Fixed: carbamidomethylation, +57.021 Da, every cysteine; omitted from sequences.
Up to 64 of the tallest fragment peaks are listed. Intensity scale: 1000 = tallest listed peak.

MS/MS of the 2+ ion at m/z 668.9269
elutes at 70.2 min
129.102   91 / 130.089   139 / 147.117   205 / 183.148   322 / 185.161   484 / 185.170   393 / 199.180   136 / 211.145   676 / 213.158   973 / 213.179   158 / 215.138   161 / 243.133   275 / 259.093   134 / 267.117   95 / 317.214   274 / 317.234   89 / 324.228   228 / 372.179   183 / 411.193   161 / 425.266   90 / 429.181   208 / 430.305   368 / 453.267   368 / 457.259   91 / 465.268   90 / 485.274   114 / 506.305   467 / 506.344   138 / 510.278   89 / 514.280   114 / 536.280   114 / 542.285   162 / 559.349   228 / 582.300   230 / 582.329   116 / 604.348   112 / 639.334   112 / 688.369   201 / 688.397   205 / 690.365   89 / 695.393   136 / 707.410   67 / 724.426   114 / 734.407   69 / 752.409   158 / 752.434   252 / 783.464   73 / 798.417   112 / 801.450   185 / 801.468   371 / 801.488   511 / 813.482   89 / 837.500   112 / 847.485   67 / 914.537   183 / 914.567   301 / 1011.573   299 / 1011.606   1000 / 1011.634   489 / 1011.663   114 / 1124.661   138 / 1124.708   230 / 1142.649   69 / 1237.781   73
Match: VLLPLLEELGIK [very high, 99%]
PTMs: none | Elemental formula: C64H113N13O17 | Calculated mass: 1335.8377 Da | Precursor error: +1.1 ppm | Cleavages seen: 9 of 11 | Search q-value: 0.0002 | Protein: Protein disulfide-isomerase-like protein of the testis (Pdilt, Q9DAN1) | Protein positions: 419-430 | Protein's organism: Mus musculus | Stretches of unproven order: G10-K12
Interpreted peaks: 129.102 y1-18; 130.089 y1-17; 185.161 a2; 213.158 b2; 317.214 y3; 324.228 int. LLP; 372.179 int. LEE; 430.305 y4; 506.305 y9(2+); 559.349 y5; 688.397 y6; 783.464 y7-18; 801.468 y7; 914.567 y8; 1011.606 y9; 1124.708 y10; 1237.781 y11

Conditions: Source organism: Mus musculus. The sample: material: testis; genotype: PRSS37-EGFP knock-in heterozygous; extract: anti-GFP immunoprecipitation. Peptides were produced with trypsin as the protease. Acquisition was done on TripleTOF 5600.